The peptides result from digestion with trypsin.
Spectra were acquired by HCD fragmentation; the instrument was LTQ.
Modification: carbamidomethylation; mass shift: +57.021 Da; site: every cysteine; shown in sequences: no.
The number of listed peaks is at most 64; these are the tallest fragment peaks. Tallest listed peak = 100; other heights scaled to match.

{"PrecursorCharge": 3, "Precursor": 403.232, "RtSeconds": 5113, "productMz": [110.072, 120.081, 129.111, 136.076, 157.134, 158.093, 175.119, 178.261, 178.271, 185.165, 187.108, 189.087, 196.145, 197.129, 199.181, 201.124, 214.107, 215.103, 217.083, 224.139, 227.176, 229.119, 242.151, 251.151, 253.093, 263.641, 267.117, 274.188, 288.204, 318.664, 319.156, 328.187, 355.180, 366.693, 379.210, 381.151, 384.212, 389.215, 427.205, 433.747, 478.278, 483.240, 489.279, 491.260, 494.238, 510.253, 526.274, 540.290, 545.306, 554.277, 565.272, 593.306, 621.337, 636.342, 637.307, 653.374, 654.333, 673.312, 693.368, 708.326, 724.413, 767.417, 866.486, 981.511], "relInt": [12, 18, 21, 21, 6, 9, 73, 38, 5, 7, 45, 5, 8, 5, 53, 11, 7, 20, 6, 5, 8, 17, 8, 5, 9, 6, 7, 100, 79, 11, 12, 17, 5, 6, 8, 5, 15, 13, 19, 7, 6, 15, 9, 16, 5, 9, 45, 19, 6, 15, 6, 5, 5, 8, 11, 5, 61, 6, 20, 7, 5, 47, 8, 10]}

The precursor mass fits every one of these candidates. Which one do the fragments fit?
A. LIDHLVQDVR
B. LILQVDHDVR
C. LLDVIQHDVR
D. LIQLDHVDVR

C, LLDVIQHDVR. b and y ion matches: 8 for A, 8 for B, 13 for C and 6 for D.

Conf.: 99%
Annotation: 110.072: imm(H), 158.093: y1-NH3, 175.119: y1, 187.108: internal DV-CO, 199.181: a2, 201.124: internal LD-CO, 215.103: internal DV, 227.176: b2, 229.119: internal LD, 242.151: internal IQ, 253.093: internal HD, 263.641: y4++, 274.188: y2, 318.664: y5-H2O++, 319.156: y5-NH3++, 328.187: internal LDV, 379.210: internal IQH, 381.151: internal QHD, 384.212: y6++, 389.215: y3, 433.747: y7++, 478.278: internal VIQH, 491.260: y8++, 494.238: internal IQHD, 526.274: y4, 637.307: y5-NH3, 654.333: y5, 767.417: y6, 866.486: y7, 981.511: y8